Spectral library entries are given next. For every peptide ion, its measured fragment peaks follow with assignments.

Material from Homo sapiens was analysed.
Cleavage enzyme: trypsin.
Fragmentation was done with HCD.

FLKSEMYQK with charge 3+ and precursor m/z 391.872
120.0815  100 (imm F)
129.1029  58 (y1-H2O)
130.0868  6 (y1-NH3)
136.0764  19 (imm Y)
147.1133  11 (y1)
149.0240  49
167.0346  10
181.0977  4
217.0833  3 (internal SE)
233.1659  17 (a2)
239.1523  3
240.1350  4
242.1874  7 (internal LK)
257.1619  7 (y2-H2O)
258.1453  11 (y2-NH3)
261.1616  3 (b2)
275.1046  2
275.1722  6 (y2)
292.1306  7 (internal YQ)
330.6905  4
348.1247  4 (internal SEM)
400.2213  2
403.2001  3
438.2360  21 (y3)
448.2217  4 (y7-H2O²⁺)
448.7160  7 (y7-NH3²⁺)
457.2279  19 (y7²⁺)
476.2212  3 (internal KSEM)
504.7646  4 (y8-H2O²⁺)
511.1911  2 (internal SEMY)
513.7692  14 (y8²⁺)
569.2773  8 (y4)
587.3252  3 (b5-H2O)
605.3323  6 (b5)
698.3199  3 (y5)
736.3645  3
767.3395  6 (y6-H2O)
768.3312  4 (y6-NH3)
785.3524  39 (y6)
913.4570  3
Conf.: 0.99